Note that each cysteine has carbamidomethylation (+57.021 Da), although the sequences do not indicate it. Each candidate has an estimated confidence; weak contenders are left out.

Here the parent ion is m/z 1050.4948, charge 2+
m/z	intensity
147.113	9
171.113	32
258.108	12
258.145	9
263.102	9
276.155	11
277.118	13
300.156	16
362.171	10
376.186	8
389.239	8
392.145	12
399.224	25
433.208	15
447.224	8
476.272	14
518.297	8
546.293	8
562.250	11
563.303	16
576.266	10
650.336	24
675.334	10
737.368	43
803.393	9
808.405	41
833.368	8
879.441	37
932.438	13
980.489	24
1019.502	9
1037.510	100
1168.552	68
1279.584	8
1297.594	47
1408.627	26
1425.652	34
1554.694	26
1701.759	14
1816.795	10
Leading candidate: VALDFEQEMGTAASSSSLEK - 99%
Modifications: none
Formula: C88H142N22O35S
Precursor mass error: +1.0 ppm
Explained intensity: 95%
From protein: Beta-actin (PLOB_00043552, A0ABN8PJ18)
Protein's organism: Porites lobata
Precursor neutral mass: 2098.975 Da
Peptide ends: one end was not made by the enzyme
Stretches of unproven order: V1-A2
Fragment ions:
ion	m/z
y1	147.11
b2	171.11
int. EQ	258.11
y2-H2O	258.15
int. DF	263.10
y2	276.16
int. FE	277.12
int. ALD	300.16
int. LDF	376.19
y3	389.24
int. DFE	392.15
b4	399.22
int. ALDF	447.22
y4	476.27
a5	518.30
b5	546.29
y5	563.30
y12-NH3++	576.27
y6	650.34
b6	675.33
y7	737.37
b7	803.39
y8	808.41
y9	879.44
b8	932.44
y10	980.49
y11-H2O	1019.50
y11	1037.51
y12	1168.55
y13-H2O	1279.58
y13	1297.59
y14-NH3	1408.63
y14	1425.65
y15	1554.69
y16	1701.76
y17	1816.80

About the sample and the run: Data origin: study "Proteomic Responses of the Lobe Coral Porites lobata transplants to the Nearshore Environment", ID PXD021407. Source species: Porites lobata. Sample conditions: material: coral fragment; extract: host S9 post-mitochondrial protein fraction, tryptic digest. Digestion of the proteins employed trypsin. The instrument in this experiment was Q Exactive; ions were fragmented by HCD.